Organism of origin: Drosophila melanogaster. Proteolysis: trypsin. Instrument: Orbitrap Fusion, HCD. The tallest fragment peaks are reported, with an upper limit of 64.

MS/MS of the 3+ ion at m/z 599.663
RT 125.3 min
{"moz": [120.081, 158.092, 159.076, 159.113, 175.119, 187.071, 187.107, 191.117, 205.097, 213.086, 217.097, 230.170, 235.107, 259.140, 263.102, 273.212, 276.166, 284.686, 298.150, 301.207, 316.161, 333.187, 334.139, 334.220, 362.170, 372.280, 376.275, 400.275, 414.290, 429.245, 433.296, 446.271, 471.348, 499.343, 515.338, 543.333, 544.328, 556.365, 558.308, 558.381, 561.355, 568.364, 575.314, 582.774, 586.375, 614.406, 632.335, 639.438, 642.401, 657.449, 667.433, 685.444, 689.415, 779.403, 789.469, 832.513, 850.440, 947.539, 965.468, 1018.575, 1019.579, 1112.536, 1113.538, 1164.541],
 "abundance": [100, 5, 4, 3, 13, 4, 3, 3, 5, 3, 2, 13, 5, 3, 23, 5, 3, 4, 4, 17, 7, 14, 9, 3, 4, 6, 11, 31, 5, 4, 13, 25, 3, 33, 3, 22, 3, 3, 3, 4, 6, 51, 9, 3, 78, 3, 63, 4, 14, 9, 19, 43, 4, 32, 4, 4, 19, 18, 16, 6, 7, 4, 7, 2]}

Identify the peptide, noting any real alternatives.
[TMT6plex]-AVVSVFDAFGEIGTR (prob. 0.99)

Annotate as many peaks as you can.
120.081: imm. F
586.375: b4
632.335: y6
568.364: b4-H2O
685.444: b5
499.343: b3
779.403: y7
400.275: b2
446.271: y4
263.102: internal FD
667.433: b5-H2O
850.440: y8
947.539: b7
301.207: b1
965.468: y9
333.187: y3
230.170: intact tag
175.119: y1
334.139: internal FDA
657.449: a5
575.314: y5
316.161: y3-NH3
1019.579: b8 isotope
1018.575: b8
372.280: a2
235.107: internal FD-CO
158.092: y1-NH3
273.212: a1
205.097: internal FG
187.071: internal DA
1112.536: y10
558.381: a4
429.245: y4-NH3
159.076: internal GT
832.513: b6
362.170: internal VFD
259.140: y2-NH3
276.166: y2
159.113: internal VS-CO
471.348: a3
187.107: internal VS

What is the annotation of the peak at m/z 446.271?
The peak at m/z 446.271 is y4: the last 4 residues (IGTR), charge 1+.

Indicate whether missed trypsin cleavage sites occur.
None.

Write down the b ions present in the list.
b1, b2, b3, b4, b5, b6, b7 and b8.

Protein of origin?
Epidermal growth factor receptor pathway substrate clone 15, isoform A (Eps-15, Q9W111), residues 952 to 966.